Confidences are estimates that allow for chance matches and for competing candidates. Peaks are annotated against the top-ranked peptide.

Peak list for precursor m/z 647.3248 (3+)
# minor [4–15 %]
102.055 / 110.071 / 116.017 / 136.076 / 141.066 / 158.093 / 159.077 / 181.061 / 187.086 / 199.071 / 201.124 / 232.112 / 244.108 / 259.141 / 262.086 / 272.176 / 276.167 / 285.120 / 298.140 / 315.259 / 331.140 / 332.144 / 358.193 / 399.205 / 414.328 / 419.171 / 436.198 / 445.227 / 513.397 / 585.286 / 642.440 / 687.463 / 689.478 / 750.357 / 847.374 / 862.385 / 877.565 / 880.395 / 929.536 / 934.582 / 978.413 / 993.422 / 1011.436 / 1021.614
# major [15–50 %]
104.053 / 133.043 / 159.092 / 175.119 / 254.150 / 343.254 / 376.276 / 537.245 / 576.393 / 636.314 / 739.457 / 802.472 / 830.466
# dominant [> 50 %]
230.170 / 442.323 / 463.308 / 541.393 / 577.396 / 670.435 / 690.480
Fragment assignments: y(1) (175.119), y(2) (276.167), y(3) (436.198), y(4) (537.245), y(5) (636.314), y(6) (750.357), y(8) (1011.436), b(1) (343.254), b(2) (442.323), b(3) (541.393), b(4) (670.435), b(5) (830.466), b(6) (929.536), y(1)-NH3 (158.093), y(2)-NH3 (259.141), y(3)-NH3 (419.171), y(7)-NH3 (847.374), y(8)-H2O (993.422), a(1) (315.259), a(2) (414.328), a(3) (513.397), a(4) (642.440), a(5) (802.472), imm. E (102.055), imm. M (104.053), imm. C(cam) (133.043), intact tag (230.170)
Candidate peptides:
  (+229.16)-LVVEC(+57.02)VM(+15.99)NNVTC(+57.02)TR (99%)
Monoisotopic mass: 1938.9528 Da; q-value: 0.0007; Source protein: Fatty acid-binding protein 5 (FABP5, Q01469); Position in protein: 116-129; Protein's organism: Homo sapiens; Observed mass: 1938.953 Da

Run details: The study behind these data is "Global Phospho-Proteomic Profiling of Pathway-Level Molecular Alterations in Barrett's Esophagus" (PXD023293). The sample was sourced from Homo sapiens. Protein digestion was performed with trypsin. The instrument used was Q Exactive HF-X. Peaks come from MaxQuant's processed lists, in which most multiply charged fragments are given as 1+.